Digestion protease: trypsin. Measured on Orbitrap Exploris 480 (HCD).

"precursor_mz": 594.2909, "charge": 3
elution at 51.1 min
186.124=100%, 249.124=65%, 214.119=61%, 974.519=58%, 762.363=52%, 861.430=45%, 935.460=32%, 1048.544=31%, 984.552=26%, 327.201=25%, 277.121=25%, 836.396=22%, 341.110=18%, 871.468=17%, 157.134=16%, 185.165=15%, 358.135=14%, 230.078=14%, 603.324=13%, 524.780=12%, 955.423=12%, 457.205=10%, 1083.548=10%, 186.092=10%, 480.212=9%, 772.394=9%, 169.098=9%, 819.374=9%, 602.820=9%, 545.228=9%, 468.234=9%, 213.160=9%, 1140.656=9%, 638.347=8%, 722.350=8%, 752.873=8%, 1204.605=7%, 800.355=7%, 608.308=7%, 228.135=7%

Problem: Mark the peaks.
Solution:
  228.135 AGV internal
  249.124 a2
  277.121 b2
  327.201 IVN internal
  358.135 DNAG internal
  468.234 y8++
  480.212 y4
  524.780 y9++
  602.820 y11++
  603.324 y11++ M+1
  608.308 y5
  638.347 y12++
  722.350 y6
  752.873 y14++
  772.394 y7-CH4SO
  819.374 y7-NH3
  836.396 y7
  871.468 y8-CH4SO
  935.460 y8
  984.552 y9-CH4SO
  1048.544 y9

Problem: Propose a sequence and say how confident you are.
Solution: FEDNAGVIVNNKGEM[+15.9949]K
Est. probability: 99%

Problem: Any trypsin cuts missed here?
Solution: 1 left uncut: after K12.